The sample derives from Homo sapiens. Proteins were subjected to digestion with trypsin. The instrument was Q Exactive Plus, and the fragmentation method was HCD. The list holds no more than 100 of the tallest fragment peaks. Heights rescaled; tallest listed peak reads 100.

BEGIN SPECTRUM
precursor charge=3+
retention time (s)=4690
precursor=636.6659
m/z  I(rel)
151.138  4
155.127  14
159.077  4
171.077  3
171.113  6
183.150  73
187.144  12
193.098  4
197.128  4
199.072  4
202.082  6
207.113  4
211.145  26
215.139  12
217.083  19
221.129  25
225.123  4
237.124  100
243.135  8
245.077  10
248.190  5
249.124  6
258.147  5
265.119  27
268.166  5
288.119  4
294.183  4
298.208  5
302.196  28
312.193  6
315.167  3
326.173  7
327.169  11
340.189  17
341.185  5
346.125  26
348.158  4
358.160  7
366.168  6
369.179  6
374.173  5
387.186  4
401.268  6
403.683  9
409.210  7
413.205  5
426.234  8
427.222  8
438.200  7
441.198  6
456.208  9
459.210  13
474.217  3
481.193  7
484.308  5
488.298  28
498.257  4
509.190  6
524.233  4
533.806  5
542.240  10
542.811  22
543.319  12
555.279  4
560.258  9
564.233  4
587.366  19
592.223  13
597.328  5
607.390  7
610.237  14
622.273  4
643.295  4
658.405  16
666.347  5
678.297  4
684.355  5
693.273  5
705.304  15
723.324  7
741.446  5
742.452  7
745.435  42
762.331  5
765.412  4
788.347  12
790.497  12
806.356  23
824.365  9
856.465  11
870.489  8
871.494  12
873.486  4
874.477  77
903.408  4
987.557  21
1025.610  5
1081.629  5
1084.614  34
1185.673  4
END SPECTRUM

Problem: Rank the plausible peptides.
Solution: TYTDELTPIESAVSVFK[Label:13C(6)15N(2)]
Estimated confidence: confident, 99%

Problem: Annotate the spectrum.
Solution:
y1+	155.127
internal SA	159.077
internal AV	171.113
internal PI-CO	183.150
internal LT-CO	187.144
internal LT-H2O	197.128
internal TD-H2O	199.072
internal PI	211.145
internal LT	215.139
internal TD	217.083
internal EL-H2O	225.123
a2+	237.124
internal EL	243.135
internal DE	245.077
internal SAV	258.147
b2+	265.119
internal ESA	288.119
y5++	294.183
y2+	302.196
internal LTP	312.193
internal PIE	340.189
internal TDE	346.125
b3-H2O+	348.158
internal DEL	358.160
b3+	366.168
internal ESAV	387.186
y3+	401.268
internal PIES	427.222
internal TDEL	459.210
b4+	481.193
y4+	488.298
internal PIESA	498.257
internal YTDE	509.190
y10-H2O++	533.806
y10++	542.811
y5+	587.366
b5-H2O+	592.223
internal PIESAV	597.328
b5+	610.237
y6+	658.405
b6-H2O+	705.304
b6+	723.324
y7+	745.435
b7-H2O+	806.356
b7+	824.365
y8-H2O+	856.465
y8+	874.477
b8-H2O+	903.408
y9+	987.557
y10+	1084.614
y11+	1185.673

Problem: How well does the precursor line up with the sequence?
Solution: theoretical_mz=636.6625; error=+5.4 ppm.